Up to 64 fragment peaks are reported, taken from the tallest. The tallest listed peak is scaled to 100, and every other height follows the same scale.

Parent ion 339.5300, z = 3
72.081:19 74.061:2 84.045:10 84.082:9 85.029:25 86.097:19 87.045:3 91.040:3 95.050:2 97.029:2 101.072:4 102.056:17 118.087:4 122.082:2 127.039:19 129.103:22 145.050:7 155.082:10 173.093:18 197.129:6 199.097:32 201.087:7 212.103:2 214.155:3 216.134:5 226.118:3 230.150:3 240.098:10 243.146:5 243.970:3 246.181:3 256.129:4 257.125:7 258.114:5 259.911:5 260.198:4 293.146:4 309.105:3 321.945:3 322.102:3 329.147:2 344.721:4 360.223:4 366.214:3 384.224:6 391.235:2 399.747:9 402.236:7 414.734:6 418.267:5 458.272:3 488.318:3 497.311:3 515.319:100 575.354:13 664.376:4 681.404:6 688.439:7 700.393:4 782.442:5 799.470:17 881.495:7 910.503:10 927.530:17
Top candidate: AEQLSKNKV - 99%
Modified residues: none; Formula: C43H77N13O15; Calculated monoisotopic mass: 1015.5662 Da; Precursor error: +1.9 ppm; Organism: Homo sapiens
Explained peaks:
72.08	imm(V)
84.05	imm(E-18)
84.08	imm(K-17)
86.10	imm(L/I)
101.07	imm(Q)
102.06	imm(E)
118.09	y1
173.09	a2
201.09	b2
230.15	y6^3
246.18	y2
329.15	b3
344.72	y6^2
360.22	y3
399.75	y7-18^2
458.27	internal-SKNK
488.32	y4
575.35	y5
688.44	y6
799.47	y7-17
881.50	b8-18
927.53	y8-18

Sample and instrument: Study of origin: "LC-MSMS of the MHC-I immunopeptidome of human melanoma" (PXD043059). The origin of the sample is Homo sapiens. Recorded for this sample: extract: MHC class I immunoprecipitated peptides. Digestion protocol: none (no protease). The spectra were recorded on orbitrap.